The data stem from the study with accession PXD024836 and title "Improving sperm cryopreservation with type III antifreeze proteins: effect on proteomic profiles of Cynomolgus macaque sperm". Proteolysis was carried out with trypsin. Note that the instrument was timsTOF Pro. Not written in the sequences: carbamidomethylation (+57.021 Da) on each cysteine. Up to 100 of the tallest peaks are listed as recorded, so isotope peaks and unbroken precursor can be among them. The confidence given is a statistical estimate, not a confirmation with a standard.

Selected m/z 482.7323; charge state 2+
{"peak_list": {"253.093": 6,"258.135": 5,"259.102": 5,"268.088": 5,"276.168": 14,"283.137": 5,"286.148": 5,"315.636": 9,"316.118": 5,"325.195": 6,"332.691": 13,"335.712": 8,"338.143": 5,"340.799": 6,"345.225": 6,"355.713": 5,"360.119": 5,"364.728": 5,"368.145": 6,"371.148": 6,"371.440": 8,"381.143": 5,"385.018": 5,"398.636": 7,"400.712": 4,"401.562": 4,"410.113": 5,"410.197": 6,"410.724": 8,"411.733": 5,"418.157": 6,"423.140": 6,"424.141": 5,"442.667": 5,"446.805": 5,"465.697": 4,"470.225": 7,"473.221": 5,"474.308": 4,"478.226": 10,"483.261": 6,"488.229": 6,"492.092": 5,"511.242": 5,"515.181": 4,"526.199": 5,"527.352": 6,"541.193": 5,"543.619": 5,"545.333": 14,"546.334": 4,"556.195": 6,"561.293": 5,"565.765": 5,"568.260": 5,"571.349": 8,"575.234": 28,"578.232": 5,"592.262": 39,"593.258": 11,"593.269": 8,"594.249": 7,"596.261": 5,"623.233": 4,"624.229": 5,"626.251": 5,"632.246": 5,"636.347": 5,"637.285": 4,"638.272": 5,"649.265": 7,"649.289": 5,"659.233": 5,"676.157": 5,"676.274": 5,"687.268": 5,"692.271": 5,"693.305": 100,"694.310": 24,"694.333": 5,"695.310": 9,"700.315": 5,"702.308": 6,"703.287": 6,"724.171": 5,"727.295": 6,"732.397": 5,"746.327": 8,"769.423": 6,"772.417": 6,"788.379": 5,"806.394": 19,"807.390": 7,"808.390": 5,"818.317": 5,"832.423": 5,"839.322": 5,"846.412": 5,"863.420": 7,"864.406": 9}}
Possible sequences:
1. TGLTNSDTR [0.99]
Formula: C37H65N13O17
Error: -12.5 ppm
Intensity explained: 38%
Cleavages seen: 6 of 8
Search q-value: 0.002
Measured neutral mass: 963.450 Da
Cleavage: one end was not made by the enzyme
Residues whose order the peaks leave open: S6-D7, T8-R9
Matched peaks:
y6: 693.31
y5: 592.26
y5-NH3: 575.23
y6 isotope: 694.31
y7: 806.39
y2: 276.17
y4: 478.23
y6 2nd isotope: 695.31
y5 isotope: 593.27
y8: 863.42
y7 isotope: 807.39
b5-NH3: 470.23
TNSD internal: 418.16
y6-NH3: 676.27
y7-H2O: 788.38
y7 2nd isotope: 808.39